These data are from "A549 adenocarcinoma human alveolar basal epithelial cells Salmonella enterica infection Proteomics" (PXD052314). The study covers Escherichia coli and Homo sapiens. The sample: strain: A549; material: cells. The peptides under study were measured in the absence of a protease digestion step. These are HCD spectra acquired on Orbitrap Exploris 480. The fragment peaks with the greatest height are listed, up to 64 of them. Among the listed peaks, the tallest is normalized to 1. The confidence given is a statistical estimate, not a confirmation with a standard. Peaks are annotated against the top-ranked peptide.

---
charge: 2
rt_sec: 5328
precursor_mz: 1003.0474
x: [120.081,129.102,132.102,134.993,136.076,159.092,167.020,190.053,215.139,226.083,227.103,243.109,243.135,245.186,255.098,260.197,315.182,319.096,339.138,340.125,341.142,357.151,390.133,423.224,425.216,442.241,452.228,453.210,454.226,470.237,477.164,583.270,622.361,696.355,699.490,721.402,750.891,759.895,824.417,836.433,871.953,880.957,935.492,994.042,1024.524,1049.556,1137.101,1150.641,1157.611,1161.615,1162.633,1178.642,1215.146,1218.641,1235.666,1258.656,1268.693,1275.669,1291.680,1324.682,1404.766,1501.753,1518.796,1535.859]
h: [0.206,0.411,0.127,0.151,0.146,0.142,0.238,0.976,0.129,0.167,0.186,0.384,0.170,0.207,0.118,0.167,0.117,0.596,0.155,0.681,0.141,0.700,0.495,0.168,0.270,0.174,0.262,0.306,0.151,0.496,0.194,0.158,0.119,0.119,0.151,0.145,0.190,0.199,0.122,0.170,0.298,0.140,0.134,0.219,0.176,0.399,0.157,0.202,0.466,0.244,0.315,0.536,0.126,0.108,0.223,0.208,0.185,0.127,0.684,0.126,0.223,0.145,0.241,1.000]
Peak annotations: 132.10 -> y1, 245.19 -> y2, 1268.69 -> y11, 1535.86 -> y14, 243.11 -> b2, 357.15 -> b3, 470.24 -> b4, 1178.64 -> b10, 1235.67 -> b11, 759.90 -> b14 2+, 880.96 -> b16 2+, 226.08 -> b2-NH3, 339.14 -> b3-H2O, 340.13 -> b3-NH3, 452.23 -> b4-H2O, 453.21 -> b4-NH3, 1161.62 -> b10-NH3, 1218.64 -> b11-NH3, 1275.67 -> b12-NH3, 1501.75 -> b14-NH3, 750.89 -> b14-H2O 2+, 871.95 -> b16-H2O 2+, 442.24 -> a4, 1150.64 -> a10, 994.04 -> parent-H2O 2+, 215.14 -> internal-EI-CO, 227.10 -> internal-PE, 243.14 -> internal-EI, 159.09 -> Imm-W
Interpretation: QNNLPAVRWVGGPEIELI - 98%
Matched intensity: 48%
Backbone bonds with an ion: 9 of 17
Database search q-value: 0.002
Protein match: T-complex protein 1 subunit epsilon (CCT5, P48643)
Taxon: Homo sapiens
Order not fixed by the main ion series: Q1-N2, P5-V7, R8-V10, G12-E14, I15-E16